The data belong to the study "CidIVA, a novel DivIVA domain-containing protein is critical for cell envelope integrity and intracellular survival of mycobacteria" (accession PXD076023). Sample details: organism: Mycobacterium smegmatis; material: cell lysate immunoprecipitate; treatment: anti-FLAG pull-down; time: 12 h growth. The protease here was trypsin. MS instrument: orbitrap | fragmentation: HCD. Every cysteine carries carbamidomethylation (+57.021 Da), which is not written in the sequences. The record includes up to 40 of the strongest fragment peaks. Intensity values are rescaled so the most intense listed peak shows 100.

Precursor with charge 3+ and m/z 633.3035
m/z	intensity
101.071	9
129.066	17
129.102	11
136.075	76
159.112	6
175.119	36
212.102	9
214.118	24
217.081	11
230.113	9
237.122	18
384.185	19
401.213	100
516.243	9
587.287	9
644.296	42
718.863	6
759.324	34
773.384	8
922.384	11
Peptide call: VNFKDGTLTYDGADPER (99%)
Mods: none
Calculated mass: 1896.8854 Da
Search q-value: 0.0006
Observed mass: 1896.889 Da
Order taken from the database: V1-N2, F3-T9, P15-E16
Explained peaks:
101.07  internal-GA-CO
129.07  internal-GA
136.08  imm(Y)
175.12  y1
214.12  b2
384.19  y3-NH3
401.21  y3
516.24  y4
587.29  y5
644.30  y6
759.32  y7
922.38  y8